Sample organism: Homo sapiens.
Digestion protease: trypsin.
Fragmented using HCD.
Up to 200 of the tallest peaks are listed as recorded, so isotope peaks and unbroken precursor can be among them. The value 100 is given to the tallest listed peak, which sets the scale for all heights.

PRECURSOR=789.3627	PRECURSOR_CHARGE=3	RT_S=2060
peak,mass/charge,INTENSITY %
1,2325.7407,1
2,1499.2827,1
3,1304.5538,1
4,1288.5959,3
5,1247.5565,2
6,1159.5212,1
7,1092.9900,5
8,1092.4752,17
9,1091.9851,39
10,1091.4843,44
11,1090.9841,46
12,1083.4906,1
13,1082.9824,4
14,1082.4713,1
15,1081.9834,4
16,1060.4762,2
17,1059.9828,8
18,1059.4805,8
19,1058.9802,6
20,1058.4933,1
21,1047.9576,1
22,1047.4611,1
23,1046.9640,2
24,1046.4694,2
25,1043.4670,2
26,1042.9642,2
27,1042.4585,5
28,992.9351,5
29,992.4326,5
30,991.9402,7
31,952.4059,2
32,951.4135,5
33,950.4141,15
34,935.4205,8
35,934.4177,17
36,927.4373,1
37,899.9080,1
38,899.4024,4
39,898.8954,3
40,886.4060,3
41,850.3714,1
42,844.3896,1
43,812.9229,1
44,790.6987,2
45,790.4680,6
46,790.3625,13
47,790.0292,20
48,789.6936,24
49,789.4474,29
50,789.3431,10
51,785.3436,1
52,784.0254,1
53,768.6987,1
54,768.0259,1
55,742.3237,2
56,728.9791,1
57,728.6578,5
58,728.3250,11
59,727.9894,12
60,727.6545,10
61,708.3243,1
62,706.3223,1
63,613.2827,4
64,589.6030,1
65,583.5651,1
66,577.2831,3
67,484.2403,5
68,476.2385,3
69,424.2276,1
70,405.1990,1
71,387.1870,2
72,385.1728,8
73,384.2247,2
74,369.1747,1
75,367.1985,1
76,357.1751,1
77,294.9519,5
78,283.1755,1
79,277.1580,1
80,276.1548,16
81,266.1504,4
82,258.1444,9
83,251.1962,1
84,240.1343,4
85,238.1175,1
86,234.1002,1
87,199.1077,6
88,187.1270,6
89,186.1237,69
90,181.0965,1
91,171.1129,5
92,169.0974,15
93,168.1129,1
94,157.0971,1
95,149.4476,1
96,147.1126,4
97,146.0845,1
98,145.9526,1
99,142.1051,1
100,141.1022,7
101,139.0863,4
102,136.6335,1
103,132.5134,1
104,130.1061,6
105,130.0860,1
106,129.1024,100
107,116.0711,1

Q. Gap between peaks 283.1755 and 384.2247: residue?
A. Peak-to-peak difference 101.0492; matches threonine (T), residue mass 101.0477.

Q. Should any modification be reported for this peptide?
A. Yes, specifically oxidation on M10.

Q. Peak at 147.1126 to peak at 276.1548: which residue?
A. The gap is 129.0422, which matches glutamate (E), residue mass 129.0426.

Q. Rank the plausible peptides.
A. GKPTGEVEEM[Oxidation]TEKPEMTAEEK
Confidence: fairly high, 85%
Other candidates: GKPTGEVEEMTEKPEM[Oxidation]TAEEK - very low, 10%

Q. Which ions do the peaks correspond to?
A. 147.1126 = y1 | 276.1548 = y2 | 405.1990 = y3 | 476.2385 = y4 | 577.2831 = y5 | 708.3243 = y6 | 934.4177 = y8 | 898.8954 = y15^2 | 991.9402 = y17^2 | 1042.4585 = y18^2 | 1090.9841 = y19^2 | 727.6545 = y19^3 | 186.1237 = b2 | 283.1755 = b3 | 384.2247 = b4 | 927.4373 = b9 | 1304.5538 = b12 | 129.1024 = y1-H2O | 130.0860 = y1-NH3 | 258.1444 = y2-H2O | 387.1870 = y3-H2O | 1058.9802 = y19-CH4SO^2 | 1081.9834 = y19-H2O^2 | 1082.4713 = y19-NH3^2 | 168.1129 = b2-H2O | 169.0974 = b2-NH3 | 266.1504 = b3-NH3 | 367.1985 = b4-NH3 | 886.4060 = b16-H2O^2 | 768.0259 = parent-CH4SO^3 | 171.1129 = int. PT-CO | 181.0965 = int. PT-H2O | 199.1077 = int. PT | 385.1728 = int. PTGE | 484.2403 = int. EKPE | 613.2827 = int. PTGEVE | 130.1061 = y1-H2O iso1 | 187.1270 = b2 iso1 | 277.1580 = y2 iso1 | 727.9894 = y19^3 iso1 | 728.3250 = y19^3 iso2 | 728.6578 = y19^3 iso3 | 899.4024 = y15^2 iso1 | 899.9080 = y15^2 iso2 | 935.4205 = y8 iso1 | 1042.9642 = y18^2 iso1 | 1043.4670 = y18^2 iso2 | 1059.4805 = y19-CH4SO^2 iso1 | 1059.9828 = y19-CH4SO^2 iso2 | 1060.4762 = y19-CH4SO^2 iso3 | 1091.4843 = y19^2 iso1 | 1091.9851 = y19^2 iso2